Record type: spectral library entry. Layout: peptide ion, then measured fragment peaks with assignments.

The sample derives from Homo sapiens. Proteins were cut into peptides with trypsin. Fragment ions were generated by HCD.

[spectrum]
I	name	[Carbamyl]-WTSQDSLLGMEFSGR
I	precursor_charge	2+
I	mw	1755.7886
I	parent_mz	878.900
101.071 : 49 immonium Q
120.081 : 48 immonium F
130.065 : 130
159.092 : 234 immonium W
175.119 : 57 y1
181.097 : 52
187.087 : 415
199.108 : 63
202.097 : 118 a1
214.082 : 60
216.098 : 59 int SQ
230.092 : 292 b1
232.140 : 149 y2
244.092 : 36 int QD
244.166 : 42
285.134 : 35
288.134 : 66
288.203 : 98
294.181 : 84
312.192 : 62
313.129 : 77 b2-18
317.144 : 47 int TSQ
319.172 : 194 y3
331.124 : 74 int SQD
331.140 : 174 b2
338.146 : 211
356.157 : 82
400.164 : 118 b3-18
411.260 : 48
432.172 : 151 int TSQD
451.230 : 190
466.240 : 244 y4
469.242 : 51
501.194 : 86
513.230 : 36
519.206 : 39
525.302 : 77
528.219 : 44 b4-18
546.229 : 39 b4
595.283 : 253 y5
614.278 : 45
618.251 : 53
661.259 : 75 b5
672.371 : 43
726.324 : 152 y6
730.279 : 102 b6-18
748.289 : 78 b6
783.345 : 999 y7
799.949 : 107
800.450 : 116
843.362 : 85 b7-18
848.393 : 39
896.429 : 503 y8
927.525 : 330
1009.514 : 138 y9
1074.595 : 103
1096.545 : 232 y10
1188.639 : 175
1211.572 : 282 y11
1287.705 : 189
1339.632 : 96 y12
1401.782 : 35
1426.664 : 190 y13
1527.713 : 164 y14
Confidence: confident

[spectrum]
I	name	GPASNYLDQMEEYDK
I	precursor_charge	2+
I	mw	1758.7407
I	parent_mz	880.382
101.072 : 72 immonium Q
120.081 : 178
127.087 : 883 a2
129.103 : 350 y1-18
130.087 : 192 y1-17
136.076 : 379 immonium Y
141.102 : 108 int PA-28
147.113 : 309 y1
155.082 : 999 b2
169.098 : 185 int PA
169.134 : 43
175.119 : 43
183.150 : 84
198.124 : 44 a3
202.083 : 164 int SN
208.109 : 167 b3-18
224.103 : 96
226.119 : 302 b3
238.119 : 212 int PAS-18
244.094 : 196 int DQ
244.130 : 70 y2-18
247.108 : 38
250.119 : 104 int NY-28
252.100 : 43
256.130 : 161 int PAS
259.093 : 125 int EE
261.090 : 138 int ME
262.141 : 377 y2
268.130 : 82
278.113 : 142 int NY
293.125 : 113
295.141 : 148 b4-18
313.151 : 75 b4
321.120 : 158
337.151 : 76
357.179 : 43 int LDQ
364.163 : 175
365.147 : 119 int SNY
370.135 : 87
372.124 : 77 int MEE-18
375.133 : 43 int DQM
382.172 : 40
390.133 : 148 int MEE
392.156 : 243
410.169 : 138 b5-17
425.204 : 333 y3
487.154 : 73
536.235 : 123 y4-18
545.237 : 81
554.248 : 251 y4
555.229 : 44
573.233 : 122 b6-17
616.380 : 95
683.288 : 207 y5
767.500 : 104
814.331 : 146 y6
859.464 : 45
925.360 : 140 y7-17
942.383 : 82 y7
1057.423 : 228 y8
1058.411 : 117
1126.626 : 190
1170.497 : 207 y9
1273.682 : 78
Confidence: confident